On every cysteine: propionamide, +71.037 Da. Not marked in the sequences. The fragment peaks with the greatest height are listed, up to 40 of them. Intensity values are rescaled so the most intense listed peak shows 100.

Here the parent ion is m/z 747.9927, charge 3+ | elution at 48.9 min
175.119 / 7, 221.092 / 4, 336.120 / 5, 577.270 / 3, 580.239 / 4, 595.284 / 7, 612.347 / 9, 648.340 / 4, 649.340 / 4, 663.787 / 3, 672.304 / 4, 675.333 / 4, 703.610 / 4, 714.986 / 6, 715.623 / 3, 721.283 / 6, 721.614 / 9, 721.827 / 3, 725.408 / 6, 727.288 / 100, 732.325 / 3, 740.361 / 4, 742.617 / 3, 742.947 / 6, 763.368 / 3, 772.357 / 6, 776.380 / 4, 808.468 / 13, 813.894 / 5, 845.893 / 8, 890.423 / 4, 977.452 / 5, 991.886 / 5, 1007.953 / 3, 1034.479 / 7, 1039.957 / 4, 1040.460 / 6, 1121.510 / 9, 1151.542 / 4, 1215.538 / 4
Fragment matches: y1 +R at 175.119; y5 at 732.325; y11^2+ at 672.304; y12^2+ +V at 721.827; y13^2+ +T at 772.357; y14^2+ +F at 845.893; y18^2+ at 1039.957; b2 +YG at 221.092; b3 +D at 336.120; b11 at 1215.538; y10-CH4SO at 1151.542; y11-NH3^2+ at 663.787; y13-CH4SO^2+ at 740.361; y13-H2O^2+ at 763.368; y14-CH4SO^2+ at 813.894; y18-CH4SO^2+ at 1007.953; y18^2+ isotope at 1040.460
Candidate: YGDSEFTVQSTTGHCVHM[+15.9949]R
Est. probability: 99%
Mods: oxidation on M18 | Calculated monoisotopic mass: 2240.9579 Da | Precursor error: -0.7 ppm | Matched intensity: 25% | Cleavages seen: 10 of 18 | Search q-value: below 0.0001 | Taxon: Homo sapiens | Observed mass: 2240.956 Da

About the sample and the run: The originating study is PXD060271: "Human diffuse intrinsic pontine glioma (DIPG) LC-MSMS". The sample was prepared from Homo sapiens. The protein sample was treated with trypsin for digestion. Acquired on Q Exactive HF with HCD.